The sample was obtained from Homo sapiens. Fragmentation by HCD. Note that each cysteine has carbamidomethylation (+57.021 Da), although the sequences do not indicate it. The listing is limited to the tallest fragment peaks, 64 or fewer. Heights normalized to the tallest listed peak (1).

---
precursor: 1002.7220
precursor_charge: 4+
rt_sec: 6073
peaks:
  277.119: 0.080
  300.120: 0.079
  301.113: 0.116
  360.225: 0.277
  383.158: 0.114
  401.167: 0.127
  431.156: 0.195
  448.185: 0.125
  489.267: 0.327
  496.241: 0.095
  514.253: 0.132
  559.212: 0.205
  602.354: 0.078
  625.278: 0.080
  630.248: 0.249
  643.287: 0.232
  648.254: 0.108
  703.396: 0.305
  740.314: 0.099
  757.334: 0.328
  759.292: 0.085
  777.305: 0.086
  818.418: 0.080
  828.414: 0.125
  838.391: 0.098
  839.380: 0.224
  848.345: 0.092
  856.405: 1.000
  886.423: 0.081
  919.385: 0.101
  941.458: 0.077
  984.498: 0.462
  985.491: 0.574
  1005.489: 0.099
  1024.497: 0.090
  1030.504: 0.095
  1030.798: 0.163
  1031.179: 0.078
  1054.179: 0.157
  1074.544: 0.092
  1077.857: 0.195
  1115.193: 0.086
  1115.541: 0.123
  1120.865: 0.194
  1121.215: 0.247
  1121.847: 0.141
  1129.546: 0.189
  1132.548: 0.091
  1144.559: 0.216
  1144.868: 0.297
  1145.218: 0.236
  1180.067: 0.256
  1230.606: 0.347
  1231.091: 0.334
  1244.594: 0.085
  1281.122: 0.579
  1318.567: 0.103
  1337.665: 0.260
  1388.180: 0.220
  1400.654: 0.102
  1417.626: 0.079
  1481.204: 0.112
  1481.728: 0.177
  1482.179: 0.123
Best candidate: EFGDQAEAAQDATLTTTTFQNEDEKNKEVYM[Oxidation]TPLR
Match confidence: 0.90
Mods: oxidation on M31
Formula: C170H263N45O65S
Explained intensity: 38%
Bond coverage: 16 of 34
Protein: Condensin complex subunit 3 (NCAPG, Q9BPX3)
Species: Homo sapiens
Measured neutral mass: 4006.859 Da
Labelled peaks:
- 1024.497: y8
- 941.458: y15(2+)
- 1005.489: y16(2+)
- 1129.546: y18(2+)
- 1180.067: y19(2+)
- 1230.606: y20(2+)
- 1281.122: y21(2+)
- 1337.665: y22(2+)
- 1388.180: y23(2+)
- 1481.204: y25(2+)
- 1030.504: y26(3+)
- 1054.179: y27(3+)
- 1077.857: y28(3+)
- 1120.865: y29(3+)
- 1144.559: y30(3+)
- 1244.594: y33(3+)
- 277.119: b2
- 648.254: b6
- 777.305: b7
- 848.345: b8
- 919.385: b9
- 431.156: b4-18
- 559.212: b5-18
- 630.248: b6-18
- 759.292: b7-18
- 301.113: internal-GDQ
- 448.185: internal-FGDQ